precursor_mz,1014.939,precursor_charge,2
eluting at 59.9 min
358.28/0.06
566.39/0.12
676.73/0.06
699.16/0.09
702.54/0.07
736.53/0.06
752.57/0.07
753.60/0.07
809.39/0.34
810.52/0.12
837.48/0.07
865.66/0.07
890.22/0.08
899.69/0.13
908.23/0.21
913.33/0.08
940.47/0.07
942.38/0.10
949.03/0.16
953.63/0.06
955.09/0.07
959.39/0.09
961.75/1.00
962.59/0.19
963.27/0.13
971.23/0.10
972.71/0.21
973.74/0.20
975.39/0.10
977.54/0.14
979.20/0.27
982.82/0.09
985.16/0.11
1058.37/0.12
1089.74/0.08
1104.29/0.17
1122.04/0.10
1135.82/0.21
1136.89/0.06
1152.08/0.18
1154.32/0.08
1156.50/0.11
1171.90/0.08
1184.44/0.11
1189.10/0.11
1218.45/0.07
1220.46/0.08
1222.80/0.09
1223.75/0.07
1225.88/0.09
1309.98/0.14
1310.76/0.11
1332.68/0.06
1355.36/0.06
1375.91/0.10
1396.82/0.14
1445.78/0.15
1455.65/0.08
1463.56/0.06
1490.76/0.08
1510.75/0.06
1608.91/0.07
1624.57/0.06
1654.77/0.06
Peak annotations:
566.39 → y4
752.57 → y5
809.39 → y6
972.71 → y7
1135.82 → y8
1222.80 → y9
1309.98 → y10
1396.82 → y11
699.16 → y11^2
1510.75 → y13
1654.77 → y15
908.23 → y16^2
1220.46 → b12
1463.56 → b14
702.54 → b8-H2O
1445.78 → b14-H2O
1608.91 → b15-H2O
810.52 → y6 13C
1136.89 → y8 13C
1223.75 → y9 13C
Top hit: ITC(cam)SGGGSSSYYGWYQQK
Reliability: 0.99
Runners-up: none found
Modified residues: carbamidomethylation on C3
Chemical formula: C89H125N23O30S
Monoisotopic mass: 2027.8683 Da
Matched intensity: 31%
Backbone bonds with an ion: 11 of 17
From protein: Ig-like domain-containing protein (A0A8V0ZXT4)
Residues: 45-62
Protein's organism: Gallus gallus
Stretches of unproven order: I1-T2, S4-G5, Y15-K18

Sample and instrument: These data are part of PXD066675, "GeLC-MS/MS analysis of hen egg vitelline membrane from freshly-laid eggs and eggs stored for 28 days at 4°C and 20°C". Sample organism: Gallus gallus. The study asks how the proteome of the hen egg vitelline membrane changes during 28 days of egg storage at 4 °C and at 20 °C. Membranes from freshly laid eggs and from stored eggs were pooled (six pools of four eggs per condition) and analysed by label-free GeLC-MS/MS in technical triplicate. Conditions of this sample: strain: Lohmann Tradition laying hens; material: egg vitelline membrane; time: 0 days (freshly laid); treatment: none (freshly laid). Enzyme used for proteolysis: trypsin. For these measurements the instrument was LTQ Orbitrap Velos. Low-resolution MS/MS; allow 0.5 m/z on fragment masses.